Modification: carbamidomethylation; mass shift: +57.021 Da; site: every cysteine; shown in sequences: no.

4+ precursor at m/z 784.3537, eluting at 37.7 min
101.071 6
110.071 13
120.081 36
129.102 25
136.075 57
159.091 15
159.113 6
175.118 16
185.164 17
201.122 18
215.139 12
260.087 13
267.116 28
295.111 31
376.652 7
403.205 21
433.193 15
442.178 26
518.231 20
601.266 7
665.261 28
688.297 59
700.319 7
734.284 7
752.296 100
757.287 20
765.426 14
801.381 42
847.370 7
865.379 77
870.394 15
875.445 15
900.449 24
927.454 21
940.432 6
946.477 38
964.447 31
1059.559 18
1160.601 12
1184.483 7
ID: M[Oxidation]FFDAELSQMQTHVSDTSVVLSM[Oxidation]DNNR
Estimated confidence: very likely, 90%
Mods: oxidation on M1 and oxidation on M23
Monoisotopic mass: 3133.3791 Da
Error: +2.1 ppm
From protein: Keratin, type II cytoskeletal 5 (KRT5, P13647)
Residues: 305-331
Taxon: Homo sapiens
Neutral mass: 3133.386 Da
Order taken from the database: M1-F2, D4-E6, L7-V19
Fragment matches: {"752.296": "y6", "865.379": "y7", "688.297": "y6-CH4SO", "801.381": "y7-CH4SO", "120.081": "imm F", "964.447": "y8", "295.111": "b2", "267.116": "a2", "665.261": "y5", "442.178": "b3", "900.449": "y8-CH4SO", "403.205": "y3", "518.231": "y4", "757.287": "b6", "201.122": "int LS", "175.118": "y1", "433.193": "y7++", "110.071": "imm H", "376.652": "y6++", "734.284": "y6-H2O", "847.370": "y7-H2O", "601.266": "y5-CH4SO", "101.071": "imm Q"}

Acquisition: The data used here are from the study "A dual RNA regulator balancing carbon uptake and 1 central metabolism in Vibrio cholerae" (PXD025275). Derived from Vibrio cholerae O1 biovar El Tor str. N16961. Experimental condition: material: cell lysate immunoprecipitate; genotype: wild type with empty vector control; treatment: anti-FLAG pull-down; medium: LB; time: mid-log phase. Proteolysis: trypsin. Run on Q Exactive Plus, fragmented with HCD.